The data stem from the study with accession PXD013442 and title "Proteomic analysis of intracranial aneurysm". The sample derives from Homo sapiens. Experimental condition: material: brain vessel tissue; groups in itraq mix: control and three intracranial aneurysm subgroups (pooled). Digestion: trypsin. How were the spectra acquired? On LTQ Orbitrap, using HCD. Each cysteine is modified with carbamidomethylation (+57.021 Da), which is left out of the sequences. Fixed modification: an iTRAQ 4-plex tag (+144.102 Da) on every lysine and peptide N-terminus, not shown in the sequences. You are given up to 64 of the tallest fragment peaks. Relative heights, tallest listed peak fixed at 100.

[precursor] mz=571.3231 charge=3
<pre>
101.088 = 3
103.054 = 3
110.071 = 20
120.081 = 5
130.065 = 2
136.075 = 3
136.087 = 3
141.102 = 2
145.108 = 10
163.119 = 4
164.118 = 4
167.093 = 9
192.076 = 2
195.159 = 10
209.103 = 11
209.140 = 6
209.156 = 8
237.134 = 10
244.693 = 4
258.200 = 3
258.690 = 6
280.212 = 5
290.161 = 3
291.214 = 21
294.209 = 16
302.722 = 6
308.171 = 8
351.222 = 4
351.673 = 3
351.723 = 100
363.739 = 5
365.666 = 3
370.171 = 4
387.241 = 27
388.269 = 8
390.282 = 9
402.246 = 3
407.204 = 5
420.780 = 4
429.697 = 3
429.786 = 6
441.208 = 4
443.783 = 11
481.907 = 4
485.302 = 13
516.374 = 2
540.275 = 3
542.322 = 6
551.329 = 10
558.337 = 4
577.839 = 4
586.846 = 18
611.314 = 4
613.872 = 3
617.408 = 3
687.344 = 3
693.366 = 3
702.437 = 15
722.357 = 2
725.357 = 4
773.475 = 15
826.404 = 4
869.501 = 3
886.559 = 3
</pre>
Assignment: KVADALTNAVAHVD
Confidence in the match: 99%
Formula: C69[13C]6H126N20[15N]2O23
Mass error: -2.0 ppm
From protein: Hemoglobin subunit alpha (HBA1, P69905)
Protein positions: 62-75
Measured neutral mass: 1710.947 Da
Order not fixed by the main ion series: H12-D14
Identified fragments: 351.723: b4^2, 387.241: b5^2, 110.071: immonium H, 586.846: b9^2, 294.209: b3^2, 773.475: b5, 702.437: b4, 485.302: b7-H2O^2, 209.103: internal AH, 443.783: b6^2, 237.134: internal HV, 551.329: b8^2, 145.108: tag ion, 209.156: b1^2, 308.171: internal VAH, 258.690: b2^2, 542.322: b8-H2O^2, 209.140: internal HV-CO, 611.314: y6, 370.171: y3, 577.839: b9-H2O^2, 725.357: y7, 441.208: y4, 826.404: y8, 886.559: b6, 540.275: y5, 516.374: b2